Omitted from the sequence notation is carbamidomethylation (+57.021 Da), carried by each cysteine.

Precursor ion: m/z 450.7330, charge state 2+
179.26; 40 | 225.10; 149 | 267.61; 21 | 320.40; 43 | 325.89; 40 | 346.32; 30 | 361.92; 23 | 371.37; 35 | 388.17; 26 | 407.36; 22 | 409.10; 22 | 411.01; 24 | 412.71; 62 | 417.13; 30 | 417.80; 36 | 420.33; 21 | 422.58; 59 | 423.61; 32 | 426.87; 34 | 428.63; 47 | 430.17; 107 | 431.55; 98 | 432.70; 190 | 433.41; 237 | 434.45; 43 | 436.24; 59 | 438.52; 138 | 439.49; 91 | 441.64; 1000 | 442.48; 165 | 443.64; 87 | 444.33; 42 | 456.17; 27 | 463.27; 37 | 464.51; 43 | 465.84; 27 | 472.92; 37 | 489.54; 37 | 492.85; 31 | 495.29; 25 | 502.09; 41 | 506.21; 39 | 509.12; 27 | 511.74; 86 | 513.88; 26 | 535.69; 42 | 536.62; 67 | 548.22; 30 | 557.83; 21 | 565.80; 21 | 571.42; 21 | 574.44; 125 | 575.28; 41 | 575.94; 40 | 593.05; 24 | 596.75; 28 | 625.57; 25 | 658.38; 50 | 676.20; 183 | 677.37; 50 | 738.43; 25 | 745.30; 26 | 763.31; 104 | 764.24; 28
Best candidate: HSTIATDR
P(correct): 95%
Modified residues: none
Molecular formula: C36H61N13O14
Matched intensity: 35%
Bonds covered: 2 of 7
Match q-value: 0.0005
Species: Trichococcus patagoniensis
Neutral mass: 899.451 Da
Residues whose order the peaks leave open: T3-R8
Identified fragments: b2 225.10, precursor-H2O^2+ 441.64, y6-H2O 658.38, y6 676.20, y6 M+1 677.37, y7 763.31, y7 M+1 764.24

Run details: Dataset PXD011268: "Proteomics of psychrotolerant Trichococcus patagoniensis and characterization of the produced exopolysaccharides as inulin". Organism(s): Trichococcus patagoniensis. Conditions of this sample: strain: DSM 18806T; material: cells; treatment: growth at 0 °C; extract: French press lysate, in-gel tryptic digest; fraction: gel slice c. Digestion of the proteins employed trypsin. Mass spectrometer: LTQ Orbitrap. Fragmentation method: CID. Fragment masses are of low resolution, good to about 0.5 m/z.